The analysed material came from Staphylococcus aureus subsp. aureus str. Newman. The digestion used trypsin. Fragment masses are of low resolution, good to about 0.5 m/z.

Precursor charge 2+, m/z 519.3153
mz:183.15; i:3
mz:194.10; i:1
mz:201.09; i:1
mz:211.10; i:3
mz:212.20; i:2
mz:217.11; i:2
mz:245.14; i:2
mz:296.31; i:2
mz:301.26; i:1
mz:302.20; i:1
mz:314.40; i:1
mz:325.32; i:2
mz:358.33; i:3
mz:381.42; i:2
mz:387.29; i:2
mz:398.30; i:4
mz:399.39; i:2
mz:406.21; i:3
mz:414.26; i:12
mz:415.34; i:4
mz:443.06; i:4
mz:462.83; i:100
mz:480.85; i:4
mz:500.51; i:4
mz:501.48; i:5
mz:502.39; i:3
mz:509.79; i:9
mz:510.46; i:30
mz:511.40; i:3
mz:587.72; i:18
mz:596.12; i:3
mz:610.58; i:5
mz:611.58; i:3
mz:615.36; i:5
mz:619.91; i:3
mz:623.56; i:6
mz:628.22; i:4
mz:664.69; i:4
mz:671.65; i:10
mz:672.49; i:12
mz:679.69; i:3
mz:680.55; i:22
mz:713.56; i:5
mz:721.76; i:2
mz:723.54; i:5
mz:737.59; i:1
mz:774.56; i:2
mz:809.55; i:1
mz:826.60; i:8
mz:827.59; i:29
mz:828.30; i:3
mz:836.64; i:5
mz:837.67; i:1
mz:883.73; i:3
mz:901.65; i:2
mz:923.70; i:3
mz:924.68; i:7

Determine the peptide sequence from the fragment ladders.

The neutral mass is 1036.616 Da for the 2+ precursor at m/z 519.3153.

y series, read from the C-terminus, starting from water plus a proton (19.018):
y(n) 325.32: +306.30 = a gap that this step does not resolve
y(n) 623.56: +298.24 = a gap that this step does not resolve
y(n) 680.55: +56.99 = G
y(n) 827.59: +147.04 = F
y(n) 924.68: +97.09 = P
Interval from the last y ion to the full peptide (MH+): 112.94 = L/I

b series, read from the N-terminus, beginning at a proton (1.007):
b(n) 358.33: +357.32 = a gap that this step does not resolve
b(n) 415.34: +57.01 = G
b(n) 713.56: +298.22 = a gap that this step does not resolve
b(n) 826.60: +113.04 = L/I
b(n) 883.73: +57.13 = G
How far from the last b ion to MH+ minus water? 135.88 = a gap that this step does not resolve

Result: LPFG<298.22>LG<135.88>, incomplete where a mass is shown. L = Leu or Ile.

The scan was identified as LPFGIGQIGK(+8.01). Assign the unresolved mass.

IGQ accounts for the 298.22 gap (calc. 298.164).
K(+8.01) accounts for the 135.88 gap (calc. 136.109).
The peptide's calculated mass is 1036.616 Da.

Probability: 0.99
Fragment ions:
y3 325.32
b3 358.33
y8 2+ 414.26
b4 415.34
y9 2+ 462.83
y6 623.56
y7 680.55
b7 713.56
b8 826.60
y8 827.59
b9 883.73
y9 924.68